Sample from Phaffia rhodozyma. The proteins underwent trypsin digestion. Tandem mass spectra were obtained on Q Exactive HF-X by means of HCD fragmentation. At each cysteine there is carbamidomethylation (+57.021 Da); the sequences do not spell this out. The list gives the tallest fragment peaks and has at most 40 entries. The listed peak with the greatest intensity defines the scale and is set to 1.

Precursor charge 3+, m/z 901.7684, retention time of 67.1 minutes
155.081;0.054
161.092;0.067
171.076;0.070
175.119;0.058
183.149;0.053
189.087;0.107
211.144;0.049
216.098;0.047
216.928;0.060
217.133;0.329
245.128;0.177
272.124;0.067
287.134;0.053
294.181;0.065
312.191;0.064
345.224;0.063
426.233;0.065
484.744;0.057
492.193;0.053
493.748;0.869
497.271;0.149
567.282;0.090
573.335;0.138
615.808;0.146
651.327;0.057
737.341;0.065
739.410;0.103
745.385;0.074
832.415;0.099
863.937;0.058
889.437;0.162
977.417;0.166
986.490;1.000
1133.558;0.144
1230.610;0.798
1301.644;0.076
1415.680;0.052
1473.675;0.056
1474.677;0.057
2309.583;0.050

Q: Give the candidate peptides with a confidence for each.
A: TSTSDDQK(gg)PLTNAPFPGSGDVEAVR [0.99]

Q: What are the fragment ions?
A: [(986.49, "y10"), (493.75, "y10 2+"), (1230.61, "y12"), (217.13, "internal PF-CO"), (245.13, "internal PF"), (977.42, "b8"), (889.44, "y9"), (497.27, "internal PLTNA"), (615.81, "y12 2+"), (1133.56, "y11"), (573.34, "y5"), (189.09, "b2"), (832.42, "y8"), (567.28, "y11 2+"), (1301.64, "y13"), (745.39, "y7"), (171.08, "b2-H2O"), (161.09, "a2"), (272.12, "b3-H2O"), (737.34, "b13 2+"), (426.23, "internal PLTN"), (294.18, "internal PLT-H2O"), (312.19, "internal PLT"), (345.22, "y3"), (175.12, "y1"), (863.94, "y17 2+"), (1474.68, "b13 13C"), (484.74, "y10-H2O 2+"), (651.33, "y13 2+"), (1473.68, "b13"), (155.08, "internal PG"), (287.13, "internal TNA"), (492.19, "b5"), (183.15, "internal PL-CO"), (1415.68, "y14"), (211.14, "internal PL"), (216.10, "internal TN")]

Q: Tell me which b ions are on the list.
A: b2, b5, b8 and b13.

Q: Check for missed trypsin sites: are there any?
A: No.